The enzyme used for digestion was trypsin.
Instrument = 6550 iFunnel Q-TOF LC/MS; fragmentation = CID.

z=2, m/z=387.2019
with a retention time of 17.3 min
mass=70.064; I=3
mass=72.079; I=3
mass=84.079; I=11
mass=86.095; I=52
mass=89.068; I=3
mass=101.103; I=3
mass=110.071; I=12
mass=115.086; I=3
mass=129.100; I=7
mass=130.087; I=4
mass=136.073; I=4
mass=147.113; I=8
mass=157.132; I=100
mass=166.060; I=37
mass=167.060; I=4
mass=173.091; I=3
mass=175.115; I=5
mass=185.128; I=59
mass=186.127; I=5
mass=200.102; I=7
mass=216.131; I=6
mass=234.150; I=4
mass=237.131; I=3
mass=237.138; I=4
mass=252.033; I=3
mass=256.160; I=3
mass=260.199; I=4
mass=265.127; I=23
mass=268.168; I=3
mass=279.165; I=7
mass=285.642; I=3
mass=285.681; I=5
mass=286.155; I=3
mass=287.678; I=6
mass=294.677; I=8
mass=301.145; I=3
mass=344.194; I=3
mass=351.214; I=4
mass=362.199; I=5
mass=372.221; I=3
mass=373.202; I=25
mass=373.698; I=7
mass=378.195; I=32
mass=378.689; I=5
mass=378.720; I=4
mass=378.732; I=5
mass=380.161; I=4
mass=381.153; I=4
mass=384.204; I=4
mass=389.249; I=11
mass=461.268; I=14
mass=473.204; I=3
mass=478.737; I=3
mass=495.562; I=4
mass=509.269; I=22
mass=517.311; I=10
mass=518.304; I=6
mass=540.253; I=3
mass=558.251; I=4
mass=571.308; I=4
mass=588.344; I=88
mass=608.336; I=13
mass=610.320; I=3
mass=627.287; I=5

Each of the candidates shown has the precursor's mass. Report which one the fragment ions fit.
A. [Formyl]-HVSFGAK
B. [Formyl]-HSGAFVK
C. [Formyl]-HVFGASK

The answer is C. Number of matched b and y ions: 6 for A, 5 for B and 8 for C.

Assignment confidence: high
Ions assigned:
147.11 → y1
362.20 → y4
509.27 → y5
608.34 → y6
166.06 → b1
265.13 → b2
540.25 → b5
627.29 → b6
129.10 → y1-H2O
130.09 → y1-NH3
216.13 → y2-H2O
344.19 → y4-H2O
173.09 → y4-NH3 2+
237.14 → a2
384.20 → a3
378.20 → p-H2O 2+
378.69 → p-NH3 2+
72.08 → imm. V
84.08 → imm. K-NH3
110.07 → imm. H